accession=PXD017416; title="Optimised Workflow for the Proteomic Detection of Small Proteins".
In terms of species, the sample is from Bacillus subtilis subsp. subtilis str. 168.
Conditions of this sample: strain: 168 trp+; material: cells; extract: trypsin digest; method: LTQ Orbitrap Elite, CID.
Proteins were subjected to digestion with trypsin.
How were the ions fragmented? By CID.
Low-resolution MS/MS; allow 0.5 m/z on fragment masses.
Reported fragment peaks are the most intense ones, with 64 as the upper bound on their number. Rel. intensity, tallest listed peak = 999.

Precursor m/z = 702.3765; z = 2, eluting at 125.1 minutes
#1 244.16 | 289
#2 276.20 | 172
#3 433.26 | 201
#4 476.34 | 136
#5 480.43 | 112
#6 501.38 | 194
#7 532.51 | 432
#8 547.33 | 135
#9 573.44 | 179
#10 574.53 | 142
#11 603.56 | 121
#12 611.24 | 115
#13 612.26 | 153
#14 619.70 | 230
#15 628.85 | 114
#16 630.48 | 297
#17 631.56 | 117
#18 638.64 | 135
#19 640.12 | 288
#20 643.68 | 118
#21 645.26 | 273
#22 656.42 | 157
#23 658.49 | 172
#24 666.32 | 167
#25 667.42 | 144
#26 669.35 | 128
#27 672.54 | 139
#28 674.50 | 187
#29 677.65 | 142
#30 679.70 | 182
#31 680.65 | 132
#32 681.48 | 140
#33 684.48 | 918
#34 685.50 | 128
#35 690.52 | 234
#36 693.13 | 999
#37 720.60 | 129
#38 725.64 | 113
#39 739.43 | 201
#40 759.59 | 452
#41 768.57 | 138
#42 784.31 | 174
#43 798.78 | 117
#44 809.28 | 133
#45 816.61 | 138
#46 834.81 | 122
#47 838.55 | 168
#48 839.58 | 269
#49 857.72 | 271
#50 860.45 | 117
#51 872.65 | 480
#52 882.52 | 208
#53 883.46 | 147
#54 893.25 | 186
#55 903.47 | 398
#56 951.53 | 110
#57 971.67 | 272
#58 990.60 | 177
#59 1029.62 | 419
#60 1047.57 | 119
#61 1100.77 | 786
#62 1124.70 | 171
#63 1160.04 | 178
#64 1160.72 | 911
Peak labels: 244.16 [y(2)+ +PK]; 501.38 [y(5)+ +SGL]; 630.48 [y(6)+ +E]; 759.59 [y(7)+ +E]; 872.65 [y(8)+ +L]; 971.67 [y(9)+ +V]; 1100.77 [y(10)+ +E]; 433.26 [b(3)+ +(+57.02)-FVE]; 532.51 [b(4)+ +V]; 903.47 [b(7)+ +LEE]; 990.60 [b(8)+ +S]; 1047.57 [b(9)+ +G]; 1160.72 [b(10)+ +L]; 1029.62 [b(9)-H2O+]; 276.20 [a(2)+]; 693.13 [parent-H2O++]; 631.56 [y(6)+ 13C]
Ranking:
- (+57.02)-FVEVLEESGLPK, probability 70%